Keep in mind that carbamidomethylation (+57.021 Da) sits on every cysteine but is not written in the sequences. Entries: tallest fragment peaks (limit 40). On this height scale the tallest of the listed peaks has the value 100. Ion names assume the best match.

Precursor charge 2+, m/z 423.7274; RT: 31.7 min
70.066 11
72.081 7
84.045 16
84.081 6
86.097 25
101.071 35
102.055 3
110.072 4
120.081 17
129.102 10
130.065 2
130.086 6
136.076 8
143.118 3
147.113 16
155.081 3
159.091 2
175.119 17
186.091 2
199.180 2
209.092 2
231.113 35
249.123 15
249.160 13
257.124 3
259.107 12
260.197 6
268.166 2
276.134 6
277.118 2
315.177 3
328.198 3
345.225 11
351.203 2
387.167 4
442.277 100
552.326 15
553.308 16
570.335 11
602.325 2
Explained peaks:
immonium P 70.066
immonium E-H2O 84.045
immonium L/I 86.097
immonium Q 101.071
a1 102.055
immonium F 120.081
int. PG 155.081
y1 175.119
a2 249.123
b2-H2O 259.107
int. PGI 268.166
int. FQ 276.134
b2 277.118
y3-NH3 328.198
y3 345.225
b3-H2O 387.167
y4 442.277
y5-NH3 553.308
y5 570.335
Candidate sequences:
1. EFQPGIR, 0.95
Chemical formula: C38H59N11O11
Monoisotopic mass: 845.4396 Da
Precursor error: +0.8 ppm
Backbone bonds with an ion: 4 of 6
Neutral mass: 845.440 Da
Stretches of unproven order: E1-F2, G5-I6

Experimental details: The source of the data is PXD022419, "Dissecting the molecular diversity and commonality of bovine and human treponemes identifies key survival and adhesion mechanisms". Recorded for this sample: organism: Treponema phagedenis; material: cell pellet. Proteolysis was carried out with trypsin. The instrument in this experiment was Q Exactive.